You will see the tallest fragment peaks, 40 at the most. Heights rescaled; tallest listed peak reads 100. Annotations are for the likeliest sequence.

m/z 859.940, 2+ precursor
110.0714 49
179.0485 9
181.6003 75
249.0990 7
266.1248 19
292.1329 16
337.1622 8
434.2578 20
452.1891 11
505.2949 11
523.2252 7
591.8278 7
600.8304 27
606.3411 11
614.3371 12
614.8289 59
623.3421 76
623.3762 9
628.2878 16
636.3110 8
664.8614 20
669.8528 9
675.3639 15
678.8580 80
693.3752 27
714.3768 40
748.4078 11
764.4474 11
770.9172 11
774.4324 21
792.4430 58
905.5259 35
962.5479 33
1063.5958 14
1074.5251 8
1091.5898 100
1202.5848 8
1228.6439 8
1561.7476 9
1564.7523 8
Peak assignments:
179.0485 y1
292.1329 y2
628.2878 y5
434.2578 b1
505.2949 b2
606.3411 b3
693.3752 b4
792.4430 b5
905.5259 b6
962.5479 b7
1091.5898 b8
1228.6439 b9
614.8289 b9^2+
678.8580 b10^2+
714.3768 b11^2+
770.9172 b12^2+
675.3639 b4-H2O
774.4324 b5-H2O
669.8528 b10-H2O^2+
764.4474 a5
1063.5958 a8
266.1248 internal-HQ
337.1622 internal-HQA
452.1891 internal-GEHQ
110.0714 Imm-H
Assignment: [TMTpro]-EATSVLGEHQALC[Carbamidomethyl]
Conf.: very strong, 99%
Modifications: a TMTpro tag on the N-terminus and carbamidomethylation on C13
Theoretical neutral mass: 1717.8630 Da
Backbone bonds with an ion: 12 of 12
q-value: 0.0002
Taxon: Mus musculus
Observed mass: 1717.865 Da
Cleavage: one end was not made by the enzyme
Residues whose order the peaks leave open: none

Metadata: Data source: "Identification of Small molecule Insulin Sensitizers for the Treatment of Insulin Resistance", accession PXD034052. The sample analysed here came from Mus musculus. Experimental condition: multiplex: pooled TMTpro-16plex channels of mixed experimental conditions. Digest: trypsin. MS instrument: Orbitrap Eclipse | fragmentation: HCD.